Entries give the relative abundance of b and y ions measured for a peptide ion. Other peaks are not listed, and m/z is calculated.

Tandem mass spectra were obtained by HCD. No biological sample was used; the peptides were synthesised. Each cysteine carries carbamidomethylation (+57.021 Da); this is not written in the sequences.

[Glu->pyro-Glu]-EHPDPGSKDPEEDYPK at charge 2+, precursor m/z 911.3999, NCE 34
1578.6343;6 b(14),
1573.7017;2 y(14),
1476.6489;2 y(13),
1415.5709;8 b(13),
1361.6219;36 y(12),
1300.5441;2 b(12),
1264.5692;5 y(11),
1207.5477;4 y(10),
1171.5015;2 b(11),
1120.5157;5 y(9),
992.4207;12 y(8),
945.4061;17 b(9),
877.3938;60 y(7),
830.3792;6 b(8),
789.8208;3 b(14)^2,
787.3545;13 y(14)^2,
780.3410;2 y(6),
738.8281;2 y(13)^2,
708.2891;7 b(13)^2,
702.2842;4 b(7),
681.3146;52 y(12)^2,
651.2985;9 y(5),
650.7756;2 b(12)^2,
632.7882;3 y(11)^2,
615.2521;5 b(6),
604.2775;2 y(10)^2,
558.2307;2 b(5),
522.2559;9 y(4),
461.1779;100 b(4),
407.2289;28 y(3),
346.1510;5 b(3),
249.0982;93 b(2),
244.1656;89 y(2),
147.1128;13 y(1)

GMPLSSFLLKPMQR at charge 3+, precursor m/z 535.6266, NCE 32
1319.7504;2 y(11),
1206.6664;10 y(10),
1119.6343;5 y(9),
1032.6023;6 y(8),
885.5339;14 y(7),
772.4498;24 y(6),
708.9052;84 y(12)^2,
660.3788;66 y(11)^2,
659.3657;30 y(5),
603.8368;100 y(10)^2,
560.3208;11 y(9)^2,
531.2708;90 y(4),
516.8048;6 y(8)^2,
443.2706;3 y(7)^2,
434.2180;3 y(3),
330.1865;5 y(5)^2,
303.1775;2 y(2),
286.1220;1 b(3),
266.1390;10 y(4)^2,
189.0692;10 b(2),
175.1190;5 y(1)

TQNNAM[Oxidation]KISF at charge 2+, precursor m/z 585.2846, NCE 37
940.4557;10 y(8),
917.4509;5 b(8),
826.4128;7 y(7),
804.3669;7 b(7),
712.3698;12 y(6),
676.2719;12 b(6),
641.3327;10 y(5),
529.2365;23 b(5),
494.2973;27 y(4),
458.1994;4 b(4),
344.1565;11 b(3),
253.1183;77 y(2),
230.1135;94 b(2),
166.0863;100 y(1)

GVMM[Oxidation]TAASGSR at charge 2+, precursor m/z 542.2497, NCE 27
927.4023;24 y(9),
909.3805;3 b(10),
796.3618;44 y(8),
765.3270;2 b(8),
678.2949;2 b(7),
649.3264;86 y(7),
607.2578;4 b(6),
548.2787;48 y(6),
536.2207;6 b(5),
513.7390;3 y(10)^2,
477.2416;43 y(5),
464.2048;100 y(9)^2,
435.1730;13 b(4),
406.2045;23 y(4),
398.6845;15 y(8)^2,
319.1725;9 y(3),
288.1376;20 b(3),
262.1510;2 y(2),
175.1190;3 y(1),
157.0972;9 b(2)

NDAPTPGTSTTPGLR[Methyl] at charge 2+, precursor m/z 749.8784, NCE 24
1198.6426;54 y(12),
1101.5898;8 y(11),
1043.4640;3 b(11),
1000.5422;78 y(10),
903.4894;5 y(9),
846.4680;4 y(8),
754.3366;2 b(8),
745.4203;8 y(7),
658.3882;4 y(6),
653.2889;1 b(7),
635.3435;29 y(13)^2,
599.8250;100 y(12)^2,
557.3406;3 y(5),
551.2986;2 y(11)^2,
500.7747;47 y(10)^2,
499.2147;18 b(5),
456.2929;9 y(4),
398.1670;4 b(4),
301.1143;44 b(3),
230.0771;25 b(2)

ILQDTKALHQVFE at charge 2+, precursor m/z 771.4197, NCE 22
1315.6641;4 y(11),
1247.7107;5 b(11),
1187.6055;8 y(10),
1148.6422;8 b(10),
1072.5786;6 y(9),
1020.5837;16 b(9),
971.5309;4 y(8),
883.5247;11 b(8),
843.4359;5 y(7),
772.3988;10 y(6),
714.8777;15 y(12)^2,
699.4036;6 b(6),
697.8932;64 b(12)^2,
659.3148;15 y(5),
658.3357;29 y(11)^2,
624.3589;100 b(11)^2,
574.8248;39 b(10)^2,
571.3086;3 b(5),
522.2559;12 y(4),
510.7955;4 b(9)^2,
470.2609;4 b(4),
394.1973;5 y(3),
355.2340;7 b(3),
295.1288;15 y(2),
227.1754;9 b(2),
148.0604;11 y(1)

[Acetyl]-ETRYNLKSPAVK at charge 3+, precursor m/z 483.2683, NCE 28
1034.5265;6 b(8),
947.4945;27 b(7),
819.3995;76 b(6),
742.4822;7 y(7),
706.3155;63 b(5),
651.3461;38 b(11)^2,
638.8723;38 y(11)^2,
629.3981;35 y(6),
601.8118;46 b(10)^2,
592.2726;7 b(4),
566.2933;9 b(9)^2,
517.7669;25 b(8)^2,
501.3031;100 y(5),
474.2509;26 b(7)^2,
429.2092;9 b(3),
414.2711;45 y(4),
371.7447;6 y(7)^2,
317.2183;7 y(3),
315.2027;15 y(6)^2,
251.1552;7 y(5)^2,
246.1812;29 y(2),
207.6392;7 y(4)^2,
147.1128;77 y(1)